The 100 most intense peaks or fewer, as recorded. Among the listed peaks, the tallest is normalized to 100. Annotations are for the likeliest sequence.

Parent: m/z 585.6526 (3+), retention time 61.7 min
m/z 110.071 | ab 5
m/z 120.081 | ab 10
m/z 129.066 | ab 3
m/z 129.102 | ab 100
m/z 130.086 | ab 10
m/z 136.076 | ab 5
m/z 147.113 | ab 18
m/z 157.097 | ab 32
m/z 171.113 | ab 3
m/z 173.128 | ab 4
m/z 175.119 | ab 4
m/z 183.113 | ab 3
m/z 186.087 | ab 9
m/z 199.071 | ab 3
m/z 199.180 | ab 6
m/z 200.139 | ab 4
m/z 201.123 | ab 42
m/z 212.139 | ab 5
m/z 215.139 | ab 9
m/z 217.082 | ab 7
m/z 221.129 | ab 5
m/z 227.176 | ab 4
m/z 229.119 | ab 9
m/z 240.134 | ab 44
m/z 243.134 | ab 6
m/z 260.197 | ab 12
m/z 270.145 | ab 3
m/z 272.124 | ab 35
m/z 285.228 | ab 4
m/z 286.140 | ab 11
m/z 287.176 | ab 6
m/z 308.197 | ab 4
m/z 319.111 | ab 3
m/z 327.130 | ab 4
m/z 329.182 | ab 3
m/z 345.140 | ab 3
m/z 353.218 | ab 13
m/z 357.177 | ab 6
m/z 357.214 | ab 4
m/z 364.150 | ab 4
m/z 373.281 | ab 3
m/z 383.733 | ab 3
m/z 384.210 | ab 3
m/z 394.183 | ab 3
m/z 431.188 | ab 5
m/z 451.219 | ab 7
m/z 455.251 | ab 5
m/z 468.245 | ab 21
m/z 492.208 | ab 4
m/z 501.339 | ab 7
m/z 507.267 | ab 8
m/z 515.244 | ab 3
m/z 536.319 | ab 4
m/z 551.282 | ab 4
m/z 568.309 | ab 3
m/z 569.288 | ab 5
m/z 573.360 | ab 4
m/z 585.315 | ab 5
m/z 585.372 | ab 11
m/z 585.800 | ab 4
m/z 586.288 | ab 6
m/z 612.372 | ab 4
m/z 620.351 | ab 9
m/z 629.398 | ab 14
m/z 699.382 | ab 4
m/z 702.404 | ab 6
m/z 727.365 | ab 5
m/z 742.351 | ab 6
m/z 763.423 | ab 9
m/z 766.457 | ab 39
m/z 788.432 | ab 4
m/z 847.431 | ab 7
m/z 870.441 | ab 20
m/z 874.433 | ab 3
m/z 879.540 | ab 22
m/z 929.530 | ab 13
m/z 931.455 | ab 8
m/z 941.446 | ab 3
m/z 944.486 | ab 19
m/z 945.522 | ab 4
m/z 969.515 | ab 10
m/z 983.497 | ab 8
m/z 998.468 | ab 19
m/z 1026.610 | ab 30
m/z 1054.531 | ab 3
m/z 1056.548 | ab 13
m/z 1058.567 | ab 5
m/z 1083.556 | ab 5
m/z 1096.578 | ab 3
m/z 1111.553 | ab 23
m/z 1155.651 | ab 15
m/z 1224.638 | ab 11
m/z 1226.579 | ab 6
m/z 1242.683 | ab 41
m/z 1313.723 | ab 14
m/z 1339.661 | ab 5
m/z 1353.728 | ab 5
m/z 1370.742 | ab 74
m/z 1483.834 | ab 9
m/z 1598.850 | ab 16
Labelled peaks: 147.113 is y1 +K | 260.197 is y2 +I | 373.281 is y3 +I | 501.339 is y4 +Q | 629.398 is y5 +Q | 766.457 is y6 +H | 383.733 is y6++ | 879.540 is y7 +I | 1026.610 is y8 +F | 1155.651 is y9 +E | 1242.683 is y10 +S | 1313.723 is y11 +A | 1370.742 is y12 +G | 1483.834 is y13 +I | 1598.850 is y14 +D | 157.097 is b2 +GV | 272.124 is b3 +D | 130.086 is y1-NH3 | 612.372 is y5-NH3 | 129.102 is a2 | 129.066 is GA internal | 171.113 is IG internal | 199.071 is SE-H2O internal | 199.180 is II-CO internal | 201.123 is DI-CO internal | 217.082 is SE internal | 227.176 is II internal | 229.119 is DI internal | 286.140 is DIG internal | 329.182 is IGAS internal | 345.140 is GASE internal | 357.177 is DIGA internal | 364.150 is SEF internal | 394.183 is HQQ internal | 507.267 is IHQQ internal | 110.071 is immonium H | 120.081 is immonium F
Candidates, best first:
1) GVDIGASEFIHQQIIK (0.99)
Modifications: none; Calculated mass: 1753.9363 Da; Error: -0.2 ppm; Order not fixed by the main ion series: G1-V2

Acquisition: For digestion, trypsin was used. Instrument for these spectra: Orbitrap Exploris 480.